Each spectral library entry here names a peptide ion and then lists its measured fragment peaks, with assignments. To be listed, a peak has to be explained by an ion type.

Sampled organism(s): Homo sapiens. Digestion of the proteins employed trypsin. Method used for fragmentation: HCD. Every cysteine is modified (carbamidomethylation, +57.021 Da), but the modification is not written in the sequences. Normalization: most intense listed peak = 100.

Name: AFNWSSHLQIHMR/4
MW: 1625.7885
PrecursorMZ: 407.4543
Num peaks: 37
110.072 10 imm. H
120.081 100 imm. F
159.092 12 imm. W
175.119 5 y1
191.118 45 a2
219.113 7 b2
222.113 3 y3^2
225.099 3 int. SH
234.124 1 int. FN-CO
251.151 2 int. HL
262.119 6 int. FN
273.135 14 int. NW-CO
294.120 2 int. SSH-H2O
301.129 3 int. NW
306.159 7 y2
312.130 5 int. SSH
370.194 1 y9^3
399.226 4 y6^2
425.215 2 int. SSHL
432.220 1 y10^3
432.555 2 y10^3 13C
443.219 13 y3
467.756 13 y7^2
511.272 13 y8^2
545.783 2 y9-H2O^2
554.788 36 y9^2
556.304 13 y4
639.315 4 y10-NH3^2
647.828 16 y10^2
667.334 2 y5-NH3
684.362 17 y5
696.337 4 y11-NH3^2
704.850 5 y11^2
797.446 14 y6
934.505 2 y7
1021.538 2 y8
1108.569 2 y9
Probability: 0.99